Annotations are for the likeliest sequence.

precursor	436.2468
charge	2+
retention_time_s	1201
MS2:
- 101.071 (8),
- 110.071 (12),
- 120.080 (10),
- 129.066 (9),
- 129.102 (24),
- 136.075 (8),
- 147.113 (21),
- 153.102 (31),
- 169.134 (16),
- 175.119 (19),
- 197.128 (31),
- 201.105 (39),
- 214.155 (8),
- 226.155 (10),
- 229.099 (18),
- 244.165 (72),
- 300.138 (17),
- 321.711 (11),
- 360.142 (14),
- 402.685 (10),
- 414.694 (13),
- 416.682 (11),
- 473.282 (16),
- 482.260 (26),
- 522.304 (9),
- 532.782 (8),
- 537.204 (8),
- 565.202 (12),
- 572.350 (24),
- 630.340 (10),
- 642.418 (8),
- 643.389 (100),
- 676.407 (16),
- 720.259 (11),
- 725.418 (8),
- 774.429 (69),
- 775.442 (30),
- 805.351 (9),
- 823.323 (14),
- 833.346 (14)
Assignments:
175.119 → y1 +R
473.282 → y4 +NAL
572.350 → y5 +V
643.389 → y6 +A
774.429 → y7 +M
229.099 → b2 +PM
300.138 → b3 +A
201.105 → a2
Interpretation: PMAVNALR [very high]
Modified residues: none | Formula: C37H66N12O10S | Theoretical neutral mass: 870.4746 Da | Precursor error: +5.1 ppm | Intensity explained: 38% | Taxon: Akkermansia muciniphila | Residues whose order the peaks leave open: N5-L7

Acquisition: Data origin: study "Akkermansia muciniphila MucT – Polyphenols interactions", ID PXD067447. Taxon: Akkermansia muciniphila ATCC BAA-835. Sample details: strain: MucT (ATCC BAA-835); material: cells; medium: basal medium; treatment: vehicle control; time: 12 h. Enzymatic digestion was performed using trypsin. Mass spectrometer: Orbitrap Exploris 480. Fragmentation method: HCD.